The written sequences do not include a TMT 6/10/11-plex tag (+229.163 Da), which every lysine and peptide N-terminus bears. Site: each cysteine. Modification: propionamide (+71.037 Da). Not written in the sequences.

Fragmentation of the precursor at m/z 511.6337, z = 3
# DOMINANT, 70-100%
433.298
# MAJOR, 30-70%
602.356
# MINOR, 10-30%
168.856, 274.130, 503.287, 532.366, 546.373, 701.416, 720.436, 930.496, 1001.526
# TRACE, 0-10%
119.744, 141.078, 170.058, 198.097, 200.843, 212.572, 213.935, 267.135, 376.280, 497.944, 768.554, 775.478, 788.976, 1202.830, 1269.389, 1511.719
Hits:
1) CVVVGDGAVGK (99%)
Modified residues: only the fixed ones
Monoisotopic mass: 1531.8798 Da
Precursor mass error: -0.3 ppm
Matched intensity: 59%
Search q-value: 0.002
Observed mass: 1531.879 Da
Annotated peaks: y1 376.28, y2 433.30, y3 532.37, b2 503.29, b3 602.36, b4 701.42, b7 930.50, b8 1001.53

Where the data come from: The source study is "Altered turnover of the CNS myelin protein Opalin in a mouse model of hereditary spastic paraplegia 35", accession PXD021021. Taxonomy: Mus musculus. The sample: material: brain myelin; mixed conditions: wild type and FA2H knockout at 6, 13 and 17 months. Proteolysis was carried out with trypsin. Recorded on LTQ Orbitrap Velos. Note that fragments of known charge are reported as if singly charged.